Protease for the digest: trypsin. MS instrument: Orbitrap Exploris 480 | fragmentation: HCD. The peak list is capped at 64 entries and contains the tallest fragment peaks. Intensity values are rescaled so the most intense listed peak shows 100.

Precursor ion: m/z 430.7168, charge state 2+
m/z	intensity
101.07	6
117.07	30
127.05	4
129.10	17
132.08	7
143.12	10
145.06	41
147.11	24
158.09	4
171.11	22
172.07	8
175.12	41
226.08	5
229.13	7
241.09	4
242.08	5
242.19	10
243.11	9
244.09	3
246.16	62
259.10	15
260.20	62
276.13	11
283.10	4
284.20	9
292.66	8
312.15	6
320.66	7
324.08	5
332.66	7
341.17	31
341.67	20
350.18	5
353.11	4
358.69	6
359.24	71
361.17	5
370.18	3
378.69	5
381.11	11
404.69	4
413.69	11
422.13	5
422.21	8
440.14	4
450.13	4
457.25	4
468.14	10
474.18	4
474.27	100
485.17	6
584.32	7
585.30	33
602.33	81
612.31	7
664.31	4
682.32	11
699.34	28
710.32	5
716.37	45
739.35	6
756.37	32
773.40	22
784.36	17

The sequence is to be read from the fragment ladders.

The precursor ion (m/z 430.7168, charge 2+) has a neutral mass of 859.419 Da.

With water plus a proton (19.018) as the starting point, the y ladder from the C-terminus reads:
y1 175.12: +156.10 = R
y2 246.16: +71.04 = A
y3 359.24: +113.08 = L/I
y4 474.27: +115.03 = D
y5 602.33: +128.06 = Q
y6 716.37: +114.04 = N
y7 773.40: +57.03 = G
MH+ minus the last y ion: 87.03 = S

b-ion series, N-terminus onward, starting at 1.007 (a proton):
b2 145.06: +144.05 = a gap that fits G + S (order open)
b3 259.10: +114.04 = N

Sequence matched: SGNQDLAR (theoretical mass 859.415 Da). Telling L from I takes more than these masses.

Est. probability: 99%
Matched peaks: 101.07: immonium Q, 117.07: a2, 127.05: b2-H2O, 145.06: b2, 158.09: y1-NH3, 172.07: GN internal, 175.12: y1, 229.13: y2-NH3, 241.09: b3-H2O, 242.08: b3-NH3, 243.11: NQ internal, 244.09: QD internal, 246.16: y2, 259.10: b3, 292.66: y5-H2O++, 350.18: y6-NH3++, 358.69: y6++, 359.24: y3, 378.69: y7-NH3++, 422.21: p-NH3++, 457.25: y4-NH3, 474.27: y4, 485.17: b5-NH3, 584.32: y5-H2O, 585.30: y5-NH3, 602.33: y5, 699.34: y6-NH3, 716.37: y6, 756.37: y7-NH3, 773.40: y7